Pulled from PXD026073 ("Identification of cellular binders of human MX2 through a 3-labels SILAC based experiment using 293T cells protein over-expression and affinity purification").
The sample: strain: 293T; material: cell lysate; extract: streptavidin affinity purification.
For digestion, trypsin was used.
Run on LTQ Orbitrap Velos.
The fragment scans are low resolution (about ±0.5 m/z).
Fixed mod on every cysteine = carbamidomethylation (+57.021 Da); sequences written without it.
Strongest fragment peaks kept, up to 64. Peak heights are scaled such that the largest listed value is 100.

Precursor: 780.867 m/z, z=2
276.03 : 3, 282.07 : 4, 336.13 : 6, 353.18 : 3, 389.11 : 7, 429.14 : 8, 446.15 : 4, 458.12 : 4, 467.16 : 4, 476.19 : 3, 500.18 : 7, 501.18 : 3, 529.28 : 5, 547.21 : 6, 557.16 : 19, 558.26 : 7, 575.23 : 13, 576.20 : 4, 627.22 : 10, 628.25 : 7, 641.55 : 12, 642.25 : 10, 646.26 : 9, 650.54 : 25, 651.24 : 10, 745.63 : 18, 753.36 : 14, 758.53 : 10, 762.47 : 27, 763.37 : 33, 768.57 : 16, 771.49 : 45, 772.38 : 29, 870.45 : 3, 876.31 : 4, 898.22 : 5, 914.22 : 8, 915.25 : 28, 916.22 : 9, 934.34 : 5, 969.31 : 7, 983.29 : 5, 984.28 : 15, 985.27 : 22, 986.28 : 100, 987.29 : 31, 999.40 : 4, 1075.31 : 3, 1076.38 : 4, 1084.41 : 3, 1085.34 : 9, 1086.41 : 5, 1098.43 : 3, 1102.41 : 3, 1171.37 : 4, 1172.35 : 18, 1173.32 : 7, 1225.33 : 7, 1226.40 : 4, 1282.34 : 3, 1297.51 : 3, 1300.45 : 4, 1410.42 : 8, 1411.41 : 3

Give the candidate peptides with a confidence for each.
LFQSVAQCCMGQK[Label:2H(4)]
Est. probability: 99%
Alternative assignments: nothing close

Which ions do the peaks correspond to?
y3 = 336.13; b3 = 389.11; y4 = 467.16; b4 = 476.19; a5 = 547.21; b5-H2O = 557.16; b5 = 575.23; b5 13C = 576.20; y5 = 627.22; b6 = 646.26; y11++ = 650.54; p-H2O++ = 771.49; y7-NH3 = 898.22; y7 = 915.25; y7 13C = 916.22; b8 = 934.34; y8-NH3 = 969.31; y8 = 986.28; y8 13C = 987.29; b9-H2O = 1076.38; y9 = 1085.34; y9 13C = 1086.41; y10 = 1172.35; y10 13C = 1173.32; b10 = 1225.33; b10 13C = 1226.40; b11 = 1282.34; y11 = 1300.45; b12 = 1410.42; b12 13C = 1411.41

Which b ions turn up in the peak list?
b3, b4, b5, b6, b8, b10, b11 and b12.

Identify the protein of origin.
CCR4-NOT transcription complex subunit 1 (CNOT1, A5YKK6), residues 2352 to 2364.

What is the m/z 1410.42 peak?
m/z 1410.42 = b12; the first 12 residues (LFQSVAQCCMGQ), charge 1+.

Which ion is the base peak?
The m/z 986.28 peak is y8, meaning the last 8 residues (AQCCMGQK), charge 1+.